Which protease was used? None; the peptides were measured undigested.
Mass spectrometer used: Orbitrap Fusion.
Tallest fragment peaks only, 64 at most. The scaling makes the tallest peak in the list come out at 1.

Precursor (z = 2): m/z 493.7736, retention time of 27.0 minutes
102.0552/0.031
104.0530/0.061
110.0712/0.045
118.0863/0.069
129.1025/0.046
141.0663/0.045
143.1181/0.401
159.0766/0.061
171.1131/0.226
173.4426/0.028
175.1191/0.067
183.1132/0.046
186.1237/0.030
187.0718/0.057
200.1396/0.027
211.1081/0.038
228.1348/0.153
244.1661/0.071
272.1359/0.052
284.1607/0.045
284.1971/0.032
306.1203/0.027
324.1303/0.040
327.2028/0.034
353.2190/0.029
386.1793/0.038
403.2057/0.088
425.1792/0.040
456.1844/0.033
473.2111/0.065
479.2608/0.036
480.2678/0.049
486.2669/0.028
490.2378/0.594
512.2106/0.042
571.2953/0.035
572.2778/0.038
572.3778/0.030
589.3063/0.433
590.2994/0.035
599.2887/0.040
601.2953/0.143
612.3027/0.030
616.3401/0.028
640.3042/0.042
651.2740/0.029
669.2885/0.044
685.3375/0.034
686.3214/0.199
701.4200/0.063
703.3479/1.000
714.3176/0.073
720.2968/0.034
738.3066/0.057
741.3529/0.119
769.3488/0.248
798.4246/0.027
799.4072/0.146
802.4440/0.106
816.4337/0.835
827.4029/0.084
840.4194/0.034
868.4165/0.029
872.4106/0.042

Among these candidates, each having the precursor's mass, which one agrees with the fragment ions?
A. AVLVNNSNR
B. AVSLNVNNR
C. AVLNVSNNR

Option C, AVLNVSNNR.

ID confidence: secure, 99%
What each peak is: y_1 +R 175.12, y_3 +NN 403.21, y_4 +S 490.24, y_5 +V 589.31, y_6 +N 703.35, y_7 +L 816.43, b_2 +AV 171.11, b_3 +L 284.20, y_2-17 272.14, y_3-17 386.18, y_4-17 473.21, y_5-18 571.30, y_5-17 572.28, y_6-18 685.34, y_6-17 686.32, y_7-18 798.42, y_7-17 799.41, a_2 143.12, int(LN-28) 200.14, int(LN) 228.13, int(VLN) 327.20